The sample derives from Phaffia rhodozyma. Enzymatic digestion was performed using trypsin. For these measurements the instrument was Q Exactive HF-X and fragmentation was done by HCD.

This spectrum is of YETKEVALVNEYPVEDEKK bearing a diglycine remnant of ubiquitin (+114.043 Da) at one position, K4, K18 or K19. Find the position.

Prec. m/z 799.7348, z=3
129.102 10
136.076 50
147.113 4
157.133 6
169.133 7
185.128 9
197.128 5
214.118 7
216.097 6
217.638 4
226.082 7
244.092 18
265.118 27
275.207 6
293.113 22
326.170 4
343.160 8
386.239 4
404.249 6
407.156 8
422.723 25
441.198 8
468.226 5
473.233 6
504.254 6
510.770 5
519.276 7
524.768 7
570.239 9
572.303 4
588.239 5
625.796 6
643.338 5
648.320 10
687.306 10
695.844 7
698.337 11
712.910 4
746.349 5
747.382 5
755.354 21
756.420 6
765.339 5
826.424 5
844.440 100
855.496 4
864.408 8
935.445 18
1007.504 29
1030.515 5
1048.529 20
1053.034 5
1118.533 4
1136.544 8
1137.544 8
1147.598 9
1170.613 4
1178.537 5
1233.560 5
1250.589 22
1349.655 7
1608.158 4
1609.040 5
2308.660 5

The modified site is K4, giving YETK[+114.0429]EVALVNEYPVEDEKK. K4 fits y7 2+ at 422.723, y7 at 844.440 and y8 at 1007.504; the alternative, K18, fails to. Fits K4, not K19: y7 2+ at 422.723, y7 at 844.440 and y8 at 1007.504.

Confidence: confident
Peak annotations: 129.102: y1-H2O, 136.076: Imm-Y, 147.113: y1, 157.133: int. AL-CO, 169.133: int. PV-CO, 185.128: int. AL, 197.128: int. PV, 214.118: int. VN, 216.097: int. NE-CO, 226.082: int. NE-H2O, 244.092: int. NE, 265.118: a2, 275.207: y2, 293.113: b2, 326.170: int. PVE, 343.160: int. VNE, 386.239: y3-H2O, 404.249: y3, 407.156: int. NEY, 422.723: y7 2+, 441.198: int. PVED, 468.226: b7 2+, 473.233: int. ETK[+114.0429], 504.254: y8 2+, 519.276: y4, 524.768: b8 2+, 570.239: int. PVEDE, 572.303: int. TK[+114.0429]EV, 625.796: y10 2+, 648.320: y5, 695.844: b11 2+, 698.337: int. PVEDEK, 747.382: y6, 765.339: b5, 826.424: y7-H2O, 844.440: y7, 864.408: b6, 935.445: b7, 1007.504: y8, 1030.515: b8-H2O, 1048.529: b8, 1053.034: y17 2+, 1118.533: y9-H2O, 1136.544: y9, 1137.544: y9 isotope, 1147.598: b9, 1233.560: y10-NH3, 1250.589: y10, 1349.655: y11